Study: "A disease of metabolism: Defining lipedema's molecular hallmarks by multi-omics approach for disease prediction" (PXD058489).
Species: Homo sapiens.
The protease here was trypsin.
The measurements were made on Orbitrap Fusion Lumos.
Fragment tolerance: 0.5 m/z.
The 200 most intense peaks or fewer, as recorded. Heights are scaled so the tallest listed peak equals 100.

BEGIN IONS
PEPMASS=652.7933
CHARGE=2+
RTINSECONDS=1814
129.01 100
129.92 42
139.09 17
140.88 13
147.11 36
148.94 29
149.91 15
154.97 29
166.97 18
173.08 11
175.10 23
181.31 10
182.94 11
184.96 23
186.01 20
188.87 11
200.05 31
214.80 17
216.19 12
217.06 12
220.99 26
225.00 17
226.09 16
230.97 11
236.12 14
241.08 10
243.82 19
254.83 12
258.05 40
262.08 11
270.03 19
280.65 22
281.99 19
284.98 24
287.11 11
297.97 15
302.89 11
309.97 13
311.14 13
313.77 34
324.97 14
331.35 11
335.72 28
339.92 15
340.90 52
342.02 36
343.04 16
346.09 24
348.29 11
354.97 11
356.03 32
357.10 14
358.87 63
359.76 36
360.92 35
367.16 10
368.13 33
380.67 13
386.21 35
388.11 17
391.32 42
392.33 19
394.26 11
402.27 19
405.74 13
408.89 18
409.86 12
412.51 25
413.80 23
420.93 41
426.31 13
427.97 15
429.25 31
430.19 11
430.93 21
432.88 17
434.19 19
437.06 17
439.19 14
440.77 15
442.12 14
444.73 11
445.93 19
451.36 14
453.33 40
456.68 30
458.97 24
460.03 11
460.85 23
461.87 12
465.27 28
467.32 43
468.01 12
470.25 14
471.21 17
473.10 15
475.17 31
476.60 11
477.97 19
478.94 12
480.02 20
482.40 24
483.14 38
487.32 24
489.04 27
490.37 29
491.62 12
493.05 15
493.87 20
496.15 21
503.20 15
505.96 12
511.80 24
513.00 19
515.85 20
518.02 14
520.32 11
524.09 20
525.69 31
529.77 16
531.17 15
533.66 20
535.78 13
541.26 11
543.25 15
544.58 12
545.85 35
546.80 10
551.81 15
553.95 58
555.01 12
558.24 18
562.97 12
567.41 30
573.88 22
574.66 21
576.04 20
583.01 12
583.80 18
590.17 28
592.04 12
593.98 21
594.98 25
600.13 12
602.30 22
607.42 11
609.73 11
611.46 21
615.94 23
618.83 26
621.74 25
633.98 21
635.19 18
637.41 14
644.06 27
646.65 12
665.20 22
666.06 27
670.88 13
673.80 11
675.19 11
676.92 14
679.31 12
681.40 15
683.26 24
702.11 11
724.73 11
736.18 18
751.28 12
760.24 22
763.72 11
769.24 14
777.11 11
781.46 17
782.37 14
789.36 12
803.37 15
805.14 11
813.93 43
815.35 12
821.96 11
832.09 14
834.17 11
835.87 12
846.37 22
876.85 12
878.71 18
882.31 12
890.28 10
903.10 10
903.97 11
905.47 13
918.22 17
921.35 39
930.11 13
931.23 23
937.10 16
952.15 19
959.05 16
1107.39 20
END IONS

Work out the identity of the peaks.
129.01  y1-H2O
147.11  y1
154.97  a2
182.94  b2
346.09  y3
368.13  b4
475.17  y4-H2O
483.14  b5
493.05  y4
683.26  b7
751.28  y6

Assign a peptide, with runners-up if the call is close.
(-17.03)-QAKGDAEEM(+15.99)AQK (0.95)

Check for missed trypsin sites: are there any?
1, after K3.

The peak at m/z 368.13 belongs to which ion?
The signal at m/z 368.13 corresponds to b4, namely the first 4 residues (QAKG), charge 1+.

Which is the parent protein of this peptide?
Band 4.1-like protein 2 (EPB41L2, O43491), residues 124 to 135.

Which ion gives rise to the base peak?
The ion y1-H2O gives the peak at m/z 129.01; it corresponds to the last residue (K), charge 1+ after loss of water.